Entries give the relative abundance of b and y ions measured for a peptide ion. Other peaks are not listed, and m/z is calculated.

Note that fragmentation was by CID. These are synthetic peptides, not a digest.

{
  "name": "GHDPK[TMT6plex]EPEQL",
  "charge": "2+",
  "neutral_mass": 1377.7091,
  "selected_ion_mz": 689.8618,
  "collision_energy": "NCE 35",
  "mz_values": [195.088, 260.160, 310.115, 382.716, 447.238, 486.256, 486.782, 495.764, 535.308, 560.285, 592.822, 615.298, 624.315, 661.351, 764.425, 893.468, 972.556, 1069.609, 1119.563, 1184.636],
  "intensity_values": [4, 3, 25, 2, 5, 38, 11, 2, 16, 37, 34, 10, 100, 10, 10, 48, 4, 91, 3, 39],
  "ann": ["b2", "y2", "b3", "b5++", "b6++", "y4", "y6++", "b7++", "y7++", "b8++", "y8++", "y5", "b9++", "y9++", "b5", "b6", "y6", "y7", "b8", "y8"]
}

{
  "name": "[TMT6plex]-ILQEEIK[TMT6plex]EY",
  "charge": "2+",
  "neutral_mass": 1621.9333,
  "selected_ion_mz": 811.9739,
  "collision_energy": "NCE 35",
  "mz_values": [343.254, 455.758, 456.338, 584.397, 656.916, 668.382, 713.440, 721.437, 781.466, 842.482, 910.508, 955.566, 1039.551, 1167.609, 1280.694],
  "intensity_values": [32, 3, 28, 23, 70, 33, 28, 100, 29, 38, 29, 22, 34, 30, 71],
  "ann": ["b1", "y5++", "b2", "b3", "b7++", "y3", "b4", "b8++", "y4", "b5", "y5", "b6", "y6", "y7", "y8"]
}

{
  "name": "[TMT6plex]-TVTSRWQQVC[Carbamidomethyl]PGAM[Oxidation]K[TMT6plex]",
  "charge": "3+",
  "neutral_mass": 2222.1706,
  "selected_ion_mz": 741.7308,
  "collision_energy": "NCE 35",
  "mz_values": [608.835, 651.370, 658.370, 748.422, 815.422],
  "intensity_values": [50, 50, 100, 50, 50],
  "ann": ["b8++", "y4", "b9++", "y5", "b12++"]
}

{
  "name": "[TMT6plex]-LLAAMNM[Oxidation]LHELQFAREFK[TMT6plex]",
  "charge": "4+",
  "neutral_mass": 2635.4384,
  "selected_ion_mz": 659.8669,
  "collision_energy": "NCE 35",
  "mz_values": [376.276, 456.338, 511.951, 513.800, 523.344, 527.375, 549.645, 577.830, 598.413, 620.841, 634.372, 636.672, 685.362, 698.893, 705.374, 727.710, 729.453, 765.404, 767.422, 805.933, 823.964, 843.496, 897.482, 990.531, 1103.615],
  "intensity_values": [12, 4, 38, 4, 4, 8, 4, 12, 31, 4, 42, 12, 12, 65, 4, 8, 15, 12, 100, 15, 15, 12, 4, 4, 8],
  "ann": ["y1", "b2", "y10+++", "y6++", "y2", "b3", "y11+++", "y7++", "b4", "b9++", "y8++", "y13+++", "b10++", "y9++", "b16+++", "y16+++", "b5", "y17+++", "y10++", "b12++", "y11++", "b6", "y12++", "b7", "b8"]
}

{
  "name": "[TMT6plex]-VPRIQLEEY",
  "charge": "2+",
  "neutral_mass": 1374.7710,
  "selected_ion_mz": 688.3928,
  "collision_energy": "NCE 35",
  "mz_values": [329.239, 348.242, 412.271, 468.813, 524.277, 533.335, 582.393, 597.856, 695.477, 794.393, 823.535, 936.619, 950.494, 1047.547, 1065.662, 1194.704],
  "intensity_values": [28, 1, 10, 5, 3, 63, 4, 99, 1, 1, 5, 4, 1, 100, 13, 5],
  "ann": ["b1", "b4++", "b5++", "b6++", "y8++", "b7++", "b3", "b8++", "b4", "y6", "b5", "b6", "y7", "y8", "b7", "b8"]
}

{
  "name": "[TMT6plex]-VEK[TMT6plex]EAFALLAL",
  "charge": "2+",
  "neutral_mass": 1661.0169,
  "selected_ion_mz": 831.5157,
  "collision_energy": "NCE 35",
  "mz_values": [508.313, 581.847, 617.366, 673.908, 730.450, 765.968, 944.582, 1015.619, 1162.687, 1233.724, 1333.793, 1346.808],
  "intensity_values": [4, 13, 50, 98, 100, 62, 1, 2, 2, 3, 1, 2],
  "ann": ["b5++", "b6++", "b7++", "b8++", "b9++", "b10++", "b4", "b5", "b6", "b7", "y10", "b8"]
}

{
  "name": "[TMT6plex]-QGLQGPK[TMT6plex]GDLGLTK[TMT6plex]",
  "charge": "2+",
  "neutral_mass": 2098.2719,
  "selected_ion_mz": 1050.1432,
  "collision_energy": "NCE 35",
  "mz_values": [358.229, 376.276, 415.250, 477.323, 528.334, 584.366, 590.407, 612.877, 645.413, 647.429, 656.393, 670.390, 693.940, 713.414, 722.450, 726.932, 755.443, 760.513, 786.480, 810.467, 811.985, 843.022, 862.509, 871.532, 875.540, 932.561, 1167.725, 1224.746, 1289.819, 1339.773, 1386.872, 1443.894, 1452.858, 1509.879, 1571.952, 1622.963, 1685.036, 1724.011, 1742.058],
  "intensity_values": [6, 20, 9, 14, 14, 3, 8, 3, 1, 22, 27, 26, 4, 13, 17, 7, 9, 100, 9, 5, 6, 3, 15, 43, 12, 24, 15, 9, 5, 90, 17, 31, 12, 6, 4, 8, 2, 11, 16],
  "ann": ["b1", "y1", "b2", "y2", "b3", "b7++", "y3", "b8++", "y8++", "y4", "b4", "b9++", "y9++", "b5", "y10++", "b10++", "b11++", "y5", "y11++", "b6", "b12++", "y12++", "b13++", "y13++", "y6", "y7", "b7", "b8", "y8", "b9", "y9", "y10", "b10", "b11", "y11", "b12", "y12", "b13", "y13"]
}

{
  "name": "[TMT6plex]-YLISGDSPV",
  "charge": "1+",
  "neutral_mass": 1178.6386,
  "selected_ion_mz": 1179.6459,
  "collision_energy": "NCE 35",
  "mz_values": [393.234, 506.318, 619.402, 706.434, 763.455, 878.482, 965.514, 1062.567],
  "intensity_values": [7, 15, 21, 10, 4, 100, 54, 3],
  "ann": ["b1", "b2", "b3", "b4", "b5", "b6", "b7", "b8"]
}

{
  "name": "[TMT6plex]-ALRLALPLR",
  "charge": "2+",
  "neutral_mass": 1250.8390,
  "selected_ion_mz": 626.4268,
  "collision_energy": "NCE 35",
  "mz_values": [301.207, 385.256, 414.291, 419.785, 434.303, 476.327, 482.829, 498.340, 539.371, 569.377, 570.393, 682.461, 683.477, 754.514, 838.562, 867.598, 964.651, 1077.735],
  "intensity_values": [12, 15, 8, 8, 23, 8, 15, 15, 35, 23, 27, 31, 15, 15, 8, 42, 12, 100],
  "ann": ["b1", "y3", "b2", "y7++", "b6++", "y8++", "b7++", "y4", "b8++", "y5", "b3", "y6", "b4", "b5", "y7", "b6", "b7", "b8"]
}